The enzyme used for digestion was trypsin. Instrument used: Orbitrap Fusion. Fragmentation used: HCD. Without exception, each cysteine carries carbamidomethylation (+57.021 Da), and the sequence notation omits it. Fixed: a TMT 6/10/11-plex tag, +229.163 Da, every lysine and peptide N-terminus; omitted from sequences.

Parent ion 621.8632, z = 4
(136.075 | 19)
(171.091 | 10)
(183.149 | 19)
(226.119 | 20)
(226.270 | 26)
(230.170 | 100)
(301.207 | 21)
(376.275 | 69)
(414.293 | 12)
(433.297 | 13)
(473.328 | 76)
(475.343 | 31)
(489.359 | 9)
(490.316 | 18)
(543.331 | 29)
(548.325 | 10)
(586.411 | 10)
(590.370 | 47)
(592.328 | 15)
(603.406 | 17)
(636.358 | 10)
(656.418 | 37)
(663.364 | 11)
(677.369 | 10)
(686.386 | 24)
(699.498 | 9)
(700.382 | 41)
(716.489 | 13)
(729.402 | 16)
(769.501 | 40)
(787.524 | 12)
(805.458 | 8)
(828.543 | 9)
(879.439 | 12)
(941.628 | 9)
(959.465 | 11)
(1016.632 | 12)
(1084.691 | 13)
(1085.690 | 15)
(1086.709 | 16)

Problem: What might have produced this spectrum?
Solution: TFNATDYKPIATIDVK
P(correct): 0.99

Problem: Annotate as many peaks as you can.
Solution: imm Y at 136.075, whole tag at 230.170, y1 at 376.275, y2 at 475.343, y3 at 590.370, b3 at 592.328, DYK internal at 636.358, b4 at 663.364, b8^2 at 700.382, b10^2 at 805.458, b6 at 879.439

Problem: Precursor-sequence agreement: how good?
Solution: Theoretical m/z 621.8634; mass error -0.3 ppm.

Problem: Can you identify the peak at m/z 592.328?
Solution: m/z 592.328 = b3; the first 3 residues (TFN), charge 1+.

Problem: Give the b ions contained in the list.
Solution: b3, b4, b6, b8 and b10.